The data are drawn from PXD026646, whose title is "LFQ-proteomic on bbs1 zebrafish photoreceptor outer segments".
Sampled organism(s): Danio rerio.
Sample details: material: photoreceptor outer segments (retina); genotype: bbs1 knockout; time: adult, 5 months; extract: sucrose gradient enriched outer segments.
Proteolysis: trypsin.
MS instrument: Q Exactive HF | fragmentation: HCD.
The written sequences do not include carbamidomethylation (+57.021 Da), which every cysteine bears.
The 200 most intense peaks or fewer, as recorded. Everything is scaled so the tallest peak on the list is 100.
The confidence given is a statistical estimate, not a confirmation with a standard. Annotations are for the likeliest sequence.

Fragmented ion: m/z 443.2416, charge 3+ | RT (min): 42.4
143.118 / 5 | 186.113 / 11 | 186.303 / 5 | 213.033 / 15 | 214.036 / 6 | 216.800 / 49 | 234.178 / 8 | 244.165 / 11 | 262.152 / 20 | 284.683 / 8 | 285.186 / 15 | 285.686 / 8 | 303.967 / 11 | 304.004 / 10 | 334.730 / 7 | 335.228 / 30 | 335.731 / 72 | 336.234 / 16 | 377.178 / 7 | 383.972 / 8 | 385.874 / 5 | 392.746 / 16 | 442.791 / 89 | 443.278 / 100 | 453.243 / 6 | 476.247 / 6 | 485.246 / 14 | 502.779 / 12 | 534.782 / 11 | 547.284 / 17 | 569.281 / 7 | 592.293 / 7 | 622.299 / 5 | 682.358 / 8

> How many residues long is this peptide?
12 residues.

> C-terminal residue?
R, that is, arginine.

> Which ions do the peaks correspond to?
262.152 y2; 377.178 y3; 476.247 y4; 547.284 y5; 569.281 b5

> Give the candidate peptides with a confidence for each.
FQHGVIVAVDSR
Est. probability: 99%

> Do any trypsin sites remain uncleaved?
None present.

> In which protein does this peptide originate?
Proteasome subunit beta (psmb5, Q6IQD0), residues 73 to 84.

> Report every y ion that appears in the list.
y2, y3, y4 and y5.